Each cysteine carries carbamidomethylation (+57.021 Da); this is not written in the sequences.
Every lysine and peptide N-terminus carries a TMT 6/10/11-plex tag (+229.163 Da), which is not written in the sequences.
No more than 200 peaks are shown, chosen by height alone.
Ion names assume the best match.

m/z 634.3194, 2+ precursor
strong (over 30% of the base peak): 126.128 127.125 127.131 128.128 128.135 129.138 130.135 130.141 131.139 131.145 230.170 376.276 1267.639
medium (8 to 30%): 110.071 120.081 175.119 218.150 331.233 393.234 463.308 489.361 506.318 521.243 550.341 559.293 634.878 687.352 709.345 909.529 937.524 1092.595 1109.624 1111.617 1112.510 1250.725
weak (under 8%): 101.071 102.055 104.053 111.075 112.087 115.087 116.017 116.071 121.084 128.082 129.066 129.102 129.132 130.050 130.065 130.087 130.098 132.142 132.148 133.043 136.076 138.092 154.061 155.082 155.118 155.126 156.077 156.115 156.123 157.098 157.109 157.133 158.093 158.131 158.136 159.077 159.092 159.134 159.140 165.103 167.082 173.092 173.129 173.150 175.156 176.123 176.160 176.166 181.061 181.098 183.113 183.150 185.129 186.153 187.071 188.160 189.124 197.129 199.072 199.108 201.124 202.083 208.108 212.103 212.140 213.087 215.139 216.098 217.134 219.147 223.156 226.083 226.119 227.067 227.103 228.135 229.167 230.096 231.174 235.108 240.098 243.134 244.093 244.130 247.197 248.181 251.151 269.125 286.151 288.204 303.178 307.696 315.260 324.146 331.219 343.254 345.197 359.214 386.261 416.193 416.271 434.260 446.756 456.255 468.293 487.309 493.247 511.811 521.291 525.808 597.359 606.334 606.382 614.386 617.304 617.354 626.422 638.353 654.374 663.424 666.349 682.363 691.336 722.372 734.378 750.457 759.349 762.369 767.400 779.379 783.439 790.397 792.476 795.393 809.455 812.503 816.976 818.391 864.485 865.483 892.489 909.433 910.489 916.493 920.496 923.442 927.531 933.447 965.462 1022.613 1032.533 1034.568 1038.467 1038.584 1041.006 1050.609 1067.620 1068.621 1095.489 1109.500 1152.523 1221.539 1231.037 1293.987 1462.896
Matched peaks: [(175.119, "y1+"), (303.178, "y2+"), (709.345, "y5+"), (923.442, "y7+"), (345.197, "b1+"), (559.293, "b3+"), (687.352, "b4+"), (818.391, "b5+"), (965.462, "b6+"), (157.109, "y1-H2O+"), (158.093, "y1-NH3+"), (286.151, "y2-NH3+"), (416.271, "a2+"), (790.397, "a5+"), (1267.639, "parent+"), (101.071, "immonium Q"), (104.053, "immonium M"), (112.087, "immonium R-NH3"), (120.081, "immonium F"), (230.170, "intact tag"), (126.128, "tag reporter"), (127.125, "tag reporter"), (127.131, "tag reporter"), (128.128, "tag reporter"), (128.135, "tag reporter"), (129.132, "tag reporter"), (129.138, "tag reporter"), (130.135, "tag reporter"), (130.141, "tag reporter"), (131.139, "tag reporter"), (131.145, "tag reporter"), (121.084, "immonium F isotope"), (132.142, "tag reporter isotope"), (132.148, "tag reporter isotope"), (176.123, "y1+ isotope"), (231.174, "intact tag isotope")]
Candidate sequences:
- DVDQMFQR 90%
Mods: only the fixed ones
Error: +1.0 ppm
Matched intensity: 56%
Backbone bonds with an ion: 6 of 7
From protein: Guanylate-binding protein 2 (GBP2, P32456)
Location: 373-380
Taxon: Homo sapiens
Neutral mass: 1266.624 Da
Order not fixed by the main ion series: V2-D3

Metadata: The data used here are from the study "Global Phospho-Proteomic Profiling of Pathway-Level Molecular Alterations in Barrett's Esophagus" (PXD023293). The origin of the sample is Homo sapiens. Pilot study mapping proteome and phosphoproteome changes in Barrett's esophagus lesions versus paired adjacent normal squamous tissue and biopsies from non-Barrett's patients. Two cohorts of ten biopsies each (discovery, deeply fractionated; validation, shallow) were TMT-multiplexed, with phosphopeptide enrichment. Cleaved with trypsin. MS used: Q Exactive HF-X. The peak lists were processed by MaxQuant, which moves fragments of known charge to their 1+ m/z.